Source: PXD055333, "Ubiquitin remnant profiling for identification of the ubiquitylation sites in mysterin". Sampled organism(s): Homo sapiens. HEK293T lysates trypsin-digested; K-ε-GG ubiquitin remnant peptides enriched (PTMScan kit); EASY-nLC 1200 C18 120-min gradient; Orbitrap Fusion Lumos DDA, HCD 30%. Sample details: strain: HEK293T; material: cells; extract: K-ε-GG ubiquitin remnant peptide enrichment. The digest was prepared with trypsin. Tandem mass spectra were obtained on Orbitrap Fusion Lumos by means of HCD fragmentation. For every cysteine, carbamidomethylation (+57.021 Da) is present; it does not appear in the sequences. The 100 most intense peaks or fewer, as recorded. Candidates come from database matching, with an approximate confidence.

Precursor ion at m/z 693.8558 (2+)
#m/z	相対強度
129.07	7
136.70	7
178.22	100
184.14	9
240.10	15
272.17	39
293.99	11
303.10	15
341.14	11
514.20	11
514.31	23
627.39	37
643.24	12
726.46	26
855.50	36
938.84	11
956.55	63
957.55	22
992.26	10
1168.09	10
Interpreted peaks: 272.17 y2 +PR; 514.31 y3 +K(+114.04); 627.39 y4 +L; 726.46 y5 +V; 855.50 y6 +E; 956.55 y7 +T; 303.10 b2 +(+42.01)-ME; 514.20 b4-H2O; 643.24 b5-H2O; 957.55 y7+i
Match: (+42.01)-MEQTEVLK(+114.04)PR
Probability: 0.99
Modified residues: acetylation on the N-terminus and a diglycine remnant of ubiquitin on K8
Elemental formula: C58H99N17O20S
Precursor mass error: -0.2 ppm
Intensity explained: 60%
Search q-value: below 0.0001
Protein match: Cysteine dioxygenase type 1 (CDO1, Q16878)
Neutral mass: 1385.697 Da
Residues the ladder does not order: M1-E2, P9-R10